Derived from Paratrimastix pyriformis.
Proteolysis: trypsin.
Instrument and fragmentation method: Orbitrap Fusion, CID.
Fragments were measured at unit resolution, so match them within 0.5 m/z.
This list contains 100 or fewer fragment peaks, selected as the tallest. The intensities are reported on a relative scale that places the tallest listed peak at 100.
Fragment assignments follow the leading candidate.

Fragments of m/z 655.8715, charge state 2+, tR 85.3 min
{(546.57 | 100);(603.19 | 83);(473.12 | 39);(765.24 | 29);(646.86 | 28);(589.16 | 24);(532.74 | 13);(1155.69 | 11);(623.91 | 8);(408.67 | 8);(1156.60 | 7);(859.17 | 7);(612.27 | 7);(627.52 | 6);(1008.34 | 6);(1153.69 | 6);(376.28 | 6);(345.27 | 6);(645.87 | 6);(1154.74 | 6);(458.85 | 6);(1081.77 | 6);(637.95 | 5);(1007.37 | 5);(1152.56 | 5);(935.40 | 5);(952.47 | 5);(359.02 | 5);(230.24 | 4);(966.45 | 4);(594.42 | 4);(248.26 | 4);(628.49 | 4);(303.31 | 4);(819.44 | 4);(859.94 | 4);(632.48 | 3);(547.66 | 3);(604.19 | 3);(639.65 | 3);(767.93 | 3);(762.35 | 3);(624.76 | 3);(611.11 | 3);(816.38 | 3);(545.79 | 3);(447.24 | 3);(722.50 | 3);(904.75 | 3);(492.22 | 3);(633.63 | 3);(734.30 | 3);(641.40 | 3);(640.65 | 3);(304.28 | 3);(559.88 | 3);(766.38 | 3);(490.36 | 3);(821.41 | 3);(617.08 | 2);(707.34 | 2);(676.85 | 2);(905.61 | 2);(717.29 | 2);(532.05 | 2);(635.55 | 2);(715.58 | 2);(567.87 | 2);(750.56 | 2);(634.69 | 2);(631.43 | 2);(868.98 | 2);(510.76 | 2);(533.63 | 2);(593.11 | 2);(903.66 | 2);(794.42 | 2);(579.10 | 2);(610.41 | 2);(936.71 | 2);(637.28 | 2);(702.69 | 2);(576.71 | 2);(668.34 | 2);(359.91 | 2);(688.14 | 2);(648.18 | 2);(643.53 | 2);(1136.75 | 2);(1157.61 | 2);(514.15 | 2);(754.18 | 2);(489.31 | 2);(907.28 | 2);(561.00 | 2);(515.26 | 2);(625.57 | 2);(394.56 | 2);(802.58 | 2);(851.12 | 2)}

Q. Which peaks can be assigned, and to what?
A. 376.28 [y1], 546.57 [y3], 819.44 [y6], 345.27 [b1], 492.22 [b2], 765.24 [b5], 935.40 [b7], 646.86 [parent-H2O²⁺], 547.66 [y3 13C], 766.38 [b5 13C]

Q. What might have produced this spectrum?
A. {"(tmt)-DFSADGLK(tmt)": 0.95}

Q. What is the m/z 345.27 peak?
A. The signal at m/z 345.27 corresponds to b1, namely the first residue (D), charge 1+.

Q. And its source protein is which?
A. Narbonolide/10-deoxymethynolide synthase PikA1 (PAPYR_8948, A0ABQ8U9J5), residues 14085 to 14092.

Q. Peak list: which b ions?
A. b1, b2, b5 and b7.